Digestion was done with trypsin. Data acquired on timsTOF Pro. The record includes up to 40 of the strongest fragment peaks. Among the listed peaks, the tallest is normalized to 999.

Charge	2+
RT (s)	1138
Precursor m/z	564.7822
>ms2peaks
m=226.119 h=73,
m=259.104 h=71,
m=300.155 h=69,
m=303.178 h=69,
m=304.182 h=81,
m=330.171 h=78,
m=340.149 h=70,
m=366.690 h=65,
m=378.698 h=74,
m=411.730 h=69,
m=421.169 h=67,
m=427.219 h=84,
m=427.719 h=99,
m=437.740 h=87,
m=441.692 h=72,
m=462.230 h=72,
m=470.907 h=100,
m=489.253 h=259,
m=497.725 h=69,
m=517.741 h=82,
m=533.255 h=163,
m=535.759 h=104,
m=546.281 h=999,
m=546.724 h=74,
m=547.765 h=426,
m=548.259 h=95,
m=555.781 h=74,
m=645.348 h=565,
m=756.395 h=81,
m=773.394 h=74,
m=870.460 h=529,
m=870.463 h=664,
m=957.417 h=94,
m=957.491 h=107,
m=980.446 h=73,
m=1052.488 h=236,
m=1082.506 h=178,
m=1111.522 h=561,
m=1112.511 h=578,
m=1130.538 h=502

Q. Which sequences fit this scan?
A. {"GNSPQVGWQR": 0.99}

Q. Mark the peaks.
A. 259.104: b3 | 303.178: y2 | 378.698: y6-NH3++ | 427.219: y7-NH3++ | 489.253: y3 | 546.281: y4 | 555.781: prec-H2O++ | 645.348: y5 | 870.460: y7 | 957.491: y8

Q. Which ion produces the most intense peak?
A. The ion at m/z 546.281 is y4, corresponding to the last 4 residues (GWQR), charge 1+.

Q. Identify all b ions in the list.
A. b3.

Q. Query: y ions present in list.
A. y2, y3, y4, y5, y7 and y8.

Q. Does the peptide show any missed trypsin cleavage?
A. Missed sites: 0.